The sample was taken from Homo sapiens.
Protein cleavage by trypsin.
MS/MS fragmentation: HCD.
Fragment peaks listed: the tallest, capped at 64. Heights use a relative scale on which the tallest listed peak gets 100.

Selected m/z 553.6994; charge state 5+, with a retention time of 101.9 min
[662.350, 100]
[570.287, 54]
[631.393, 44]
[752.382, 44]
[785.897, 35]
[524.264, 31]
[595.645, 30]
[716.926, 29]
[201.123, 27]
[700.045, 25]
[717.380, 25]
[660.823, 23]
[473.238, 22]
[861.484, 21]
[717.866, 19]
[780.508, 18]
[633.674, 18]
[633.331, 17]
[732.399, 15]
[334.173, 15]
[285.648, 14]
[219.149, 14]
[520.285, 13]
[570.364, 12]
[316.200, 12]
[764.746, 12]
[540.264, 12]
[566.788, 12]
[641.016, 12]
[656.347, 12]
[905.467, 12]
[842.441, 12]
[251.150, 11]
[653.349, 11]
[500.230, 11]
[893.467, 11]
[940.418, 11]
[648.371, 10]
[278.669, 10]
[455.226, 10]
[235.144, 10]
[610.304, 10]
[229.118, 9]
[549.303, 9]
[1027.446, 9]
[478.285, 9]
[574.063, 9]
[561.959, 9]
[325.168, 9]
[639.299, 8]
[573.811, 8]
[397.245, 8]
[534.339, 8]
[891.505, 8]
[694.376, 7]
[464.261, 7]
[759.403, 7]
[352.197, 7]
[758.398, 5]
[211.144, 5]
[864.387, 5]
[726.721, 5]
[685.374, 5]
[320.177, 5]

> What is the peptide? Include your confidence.
NTKEPPLSLTIHLTSPVVREEM[+15.9949]EK
Confidence: confident, 99%
Other candidates: n/a

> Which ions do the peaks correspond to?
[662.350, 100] y17+++
[570.287, 54] b5
[631.393, 44] none
[752.382, 44] none
[785.897, 35] y13++
[524.264, 31] y13+++
[595.645, 30] y15+++
[716.926, 29] none
[201.123, 27] int(LS)
[700.045, 25] y18+++
[717.380, 25] none
[660.823, 23] y11++
[473.238, 22] b4
[861.484, 21] none
[717.866, 19] none
[780.508, 18] none
[633.674, 18] none
[633.331, 17] none
[732.399, 15] y19+++
[334.173, 15] b6++
[285.648, 14] b5++
[219.149, 14] none
[520.285, 13] none
[570.364, 12] none
[316.200, 12] a3
[764.746, 12] y20+++
[540.264, 12] none
[566.788, 12] y9++
[641.016, 12] none
[656.347, 12] none
[905.467, 12] none
[842.441, 12] y14++
[251.150, 11] int(IH)
[653.349, 11] none
[500.230, 11] none
[893.467, 11] none
[940.418, 11] none
[648.371, 10] none
[278.669, 10] none
[455.226, 10] b4-H2O
[235.144, 10] none
[610.304, 10] y10++
[229.118, 9] none
[549.303, 9] none
[1027.446, 9] none
[478.285, 9] none
[574.063, 9] none
[561.959, 9] y14+++
[325.168, 9] b6-H2O++
[639.299, 8] none
[573.811, 8] none
[397.245, 8] none
[534.339, 8] none
[891.505, 8] none
[694.376, 7] none
[464.261, 7] none
[759.403, 7] none
[352.197, 7] int(TIH)
[758.398, 5] none
[211.144, 5] int(PL)
[864.387, 5] none
[726.721, 5] none
[685.374, 5] none
[320.177, 5] none

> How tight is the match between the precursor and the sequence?
Compared with the calculated m/z (553.6968), the error amounts to +4.7 ppm.

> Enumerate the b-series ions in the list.
b4, b5 and b6.

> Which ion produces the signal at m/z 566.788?
Peak m/z 566.788 -> y9++: the last 9 residues (PVVREEMEK), charge 2+.